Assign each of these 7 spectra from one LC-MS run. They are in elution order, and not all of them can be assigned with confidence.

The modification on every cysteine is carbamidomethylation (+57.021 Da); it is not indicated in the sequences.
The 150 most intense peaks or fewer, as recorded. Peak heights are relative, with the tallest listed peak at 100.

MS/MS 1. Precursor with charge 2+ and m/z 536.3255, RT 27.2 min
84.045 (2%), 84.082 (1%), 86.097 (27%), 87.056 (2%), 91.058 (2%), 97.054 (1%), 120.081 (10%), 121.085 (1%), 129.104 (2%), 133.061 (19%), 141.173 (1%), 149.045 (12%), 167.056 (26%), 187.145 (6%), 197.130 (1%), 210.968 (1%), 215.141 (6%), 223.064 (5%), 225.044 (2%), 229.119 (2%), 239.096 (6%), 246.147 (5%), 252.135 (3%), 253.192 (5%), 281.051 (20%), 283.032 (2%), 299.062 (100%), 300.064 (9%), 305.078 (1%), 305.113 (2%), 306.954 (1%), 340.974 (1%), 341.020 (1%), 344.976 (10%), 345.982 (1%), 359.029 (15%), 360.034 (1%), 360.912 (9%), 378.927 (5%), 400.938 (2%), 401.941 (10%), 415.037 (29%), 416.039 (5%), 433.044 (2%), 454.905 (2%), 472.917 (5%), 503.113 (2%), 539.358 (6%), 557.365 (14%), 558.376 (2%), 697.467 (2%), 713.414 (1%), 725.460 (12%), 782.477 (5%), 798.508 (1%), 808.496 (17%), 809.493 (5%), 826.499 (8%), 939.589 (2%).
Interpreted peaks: -
What it could be: unassigned
Observed mass: 1070.636 Da

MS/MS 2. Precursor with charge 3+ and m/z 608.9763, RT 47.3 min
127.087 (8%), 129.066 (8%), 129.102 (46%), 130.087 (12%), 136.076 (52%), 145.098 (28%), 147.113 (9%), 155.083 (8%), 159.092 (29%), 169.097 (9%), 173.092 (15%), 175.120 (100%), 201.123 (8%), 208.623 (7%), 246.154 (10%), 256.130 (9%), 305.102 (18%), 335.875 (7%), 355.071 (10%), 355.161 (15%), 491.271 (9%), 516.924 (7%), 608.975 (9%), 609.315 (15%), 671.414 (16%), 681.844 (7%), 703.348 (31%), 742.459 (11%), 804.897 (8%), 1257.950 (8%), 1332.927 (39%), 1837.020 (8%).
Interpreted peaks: -
What it could be: unknown
Observed mass: 1823.907 Da

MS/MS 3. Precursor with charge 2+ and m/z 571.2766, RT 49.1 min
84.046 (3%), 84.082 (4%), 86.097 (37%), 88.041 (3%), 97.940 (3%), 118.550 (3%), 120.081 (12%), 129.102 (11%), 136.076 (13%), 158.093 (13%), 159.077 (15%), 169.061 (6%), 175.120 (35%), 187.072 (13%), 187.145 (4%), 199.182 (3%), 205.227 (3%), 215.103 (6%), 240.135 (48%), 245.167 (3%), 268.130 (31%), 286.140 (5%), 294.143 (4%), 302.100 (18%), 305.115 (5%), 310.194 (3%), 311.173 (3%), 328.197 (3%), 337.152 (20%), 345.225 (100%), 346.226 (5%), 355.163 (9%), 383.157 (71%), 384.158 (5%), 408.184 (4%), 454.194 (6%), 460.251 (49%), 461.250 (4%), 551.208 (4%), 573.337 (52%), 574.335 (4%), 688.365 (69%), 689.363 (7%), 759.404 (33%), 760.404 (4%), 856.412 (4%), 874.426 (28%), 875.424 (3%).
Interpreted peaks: -
What it could be: not identified
Observed mass: 1140.539 Da

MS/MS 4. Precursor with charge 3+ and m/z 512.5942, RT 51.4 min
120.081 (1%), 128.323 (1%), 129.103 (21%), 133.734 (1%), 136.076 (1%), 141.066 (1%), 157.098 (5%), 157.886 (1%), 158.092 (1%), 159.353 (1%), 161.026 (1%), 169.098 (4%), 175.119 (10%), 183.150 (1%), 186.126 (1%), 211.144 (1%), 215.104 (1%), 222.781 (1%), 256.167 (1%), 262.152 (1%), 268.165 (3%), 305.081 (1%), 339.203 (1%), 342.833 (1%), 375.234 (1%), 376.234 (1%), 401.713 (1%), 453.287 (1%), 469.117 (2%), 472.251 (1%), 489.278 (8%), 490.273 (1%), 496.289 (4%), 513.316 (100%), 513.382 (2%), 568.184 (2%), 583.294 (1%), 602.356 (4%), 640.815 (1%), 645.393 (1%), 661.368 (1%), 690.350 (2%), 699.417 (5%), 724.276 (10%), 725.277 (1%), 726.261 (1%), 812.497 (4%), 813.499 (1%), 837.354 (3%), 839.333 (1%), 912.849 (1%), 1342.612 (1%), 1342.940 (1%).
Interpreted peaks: -
What it could be: unknown
Observed mass: 1534.761 Da

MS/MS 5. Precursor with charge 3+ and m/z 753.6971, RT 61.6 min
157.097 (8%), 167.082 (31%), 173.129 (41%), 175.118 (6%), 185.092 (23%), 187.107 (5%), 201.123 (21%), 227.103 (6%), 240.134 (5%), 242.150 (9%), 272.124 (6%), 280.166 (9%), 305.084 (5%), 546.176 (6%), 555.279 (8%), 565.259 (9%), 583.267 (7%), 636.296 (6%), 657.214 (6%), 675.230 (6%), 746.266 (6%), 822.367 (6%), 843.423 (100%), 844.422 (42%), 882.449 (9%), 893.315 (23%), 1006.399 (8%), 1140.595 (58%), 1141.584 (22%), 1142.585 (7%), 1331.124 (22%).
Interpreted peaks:
- int. PS-CO, 157.097
- int. PS-H2O, 167.082
- int. SI-CO, 173.129
- int. PS, 185.092
- int. SI, 201.123
- int. PE, 227.103
- int. QL, 242.150
- int. AAE, 272.124
- b6-H2O, 675.230
- b7-H2O, 746.266
- y7, 843.423
- y7 isotope, 844.422
- b8, 893.315
- b9, 1006.399
- y10, 1140.595
What it could be:
* EDM(+15.99)ETAAELLPSIPEDQLNK	toss-up
Observed mass: 2258.069 Da

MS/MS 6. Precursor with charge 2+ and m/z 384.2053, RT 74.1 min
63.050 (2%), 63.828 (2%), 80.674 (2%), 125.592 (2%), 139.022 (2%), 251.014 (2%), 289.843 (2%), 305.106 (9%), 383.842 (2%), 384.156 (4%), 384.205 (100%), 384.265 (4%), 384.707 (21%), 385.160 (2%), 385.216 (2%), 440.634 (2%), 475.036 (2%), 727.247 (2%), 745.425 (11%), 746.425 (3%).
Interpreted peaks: -
What it could be: unassigned
Observed mass: 766.396 Da

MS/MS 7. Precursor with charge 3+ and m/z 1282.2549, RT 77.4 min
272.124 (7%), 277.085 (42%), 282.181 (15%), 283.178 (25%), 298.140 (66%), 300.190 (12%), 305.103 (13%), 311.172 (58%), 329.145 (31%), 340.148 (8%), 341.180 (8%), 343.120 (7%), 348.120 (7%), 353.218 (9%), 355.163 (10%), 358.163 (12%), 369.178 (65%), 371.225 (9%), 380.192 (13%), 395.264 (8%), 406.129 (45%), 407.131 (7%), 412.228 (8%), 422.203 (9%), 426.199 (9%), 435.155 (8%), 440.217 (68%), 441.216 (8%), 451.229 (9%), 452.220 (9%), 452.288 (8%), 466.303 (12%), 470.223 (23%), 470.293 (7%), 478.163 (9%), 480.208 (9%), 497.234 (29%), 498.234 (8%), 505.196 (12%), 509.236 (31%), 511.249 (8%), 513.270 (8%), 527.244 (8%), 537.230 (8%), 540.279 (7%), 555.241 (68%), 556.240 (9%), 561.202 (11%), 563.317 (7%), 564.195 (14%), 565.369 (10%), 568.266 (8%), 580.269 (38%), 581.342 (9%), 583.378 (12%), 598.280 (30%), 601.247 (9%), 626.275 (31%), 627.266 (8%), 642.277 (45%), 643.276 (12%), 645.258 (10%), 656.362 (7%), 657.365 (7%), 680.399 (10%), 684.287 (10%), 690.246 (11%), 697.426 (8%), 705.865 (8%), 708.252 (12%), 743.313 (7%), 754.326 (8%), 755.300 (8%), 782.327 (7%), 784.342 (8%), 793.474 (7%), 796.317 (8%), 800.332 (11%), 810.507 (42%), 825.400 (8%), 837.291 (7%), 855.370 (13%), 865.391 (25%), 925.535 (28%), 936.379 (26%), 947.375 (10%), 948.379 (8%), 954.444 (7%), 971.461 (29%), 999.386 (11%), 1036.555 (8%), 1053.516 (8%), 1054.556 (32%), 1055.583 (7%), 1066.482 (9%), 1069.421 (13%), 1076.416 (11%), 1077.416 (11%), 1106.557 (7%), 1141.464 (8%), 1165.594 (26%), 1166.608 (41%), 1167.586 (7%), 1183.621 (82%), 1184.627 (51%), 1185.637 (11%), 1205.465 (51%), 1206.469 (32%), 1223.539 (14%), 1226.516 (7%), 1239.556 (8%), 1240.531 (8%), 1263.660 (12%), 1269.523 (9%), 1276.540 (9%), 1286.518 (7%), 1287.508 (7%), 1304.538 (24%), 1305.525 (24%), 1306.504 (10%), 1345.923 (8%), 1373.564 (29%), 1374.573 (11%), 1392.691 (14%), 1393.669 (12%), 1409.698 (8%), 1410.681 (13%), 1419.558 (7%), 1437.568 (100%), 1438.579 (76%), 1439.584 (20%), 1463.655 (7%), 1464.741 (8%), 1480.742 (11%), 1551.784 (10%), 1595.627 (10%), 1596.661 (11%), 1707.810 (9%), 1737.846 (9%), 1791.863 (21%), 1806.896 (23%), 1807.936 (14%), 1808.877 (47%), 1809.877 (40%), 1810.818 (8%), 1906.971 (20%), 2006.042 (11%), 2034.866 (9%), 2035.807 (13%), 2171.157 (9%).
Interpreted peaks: -
What it could be: none found
Observed mass: 3843.743 Da

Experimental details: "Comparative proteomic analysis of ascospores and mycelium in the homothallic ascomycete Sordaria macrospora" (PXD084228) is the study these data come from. The biological source of the sample is Sordaria macrospora. Sample conditions: genotype: wild type; medium: SWG medium. Cleaved with trypsin. Fragmentation was carried out by HCD, with Q Exactive HF as the instrument.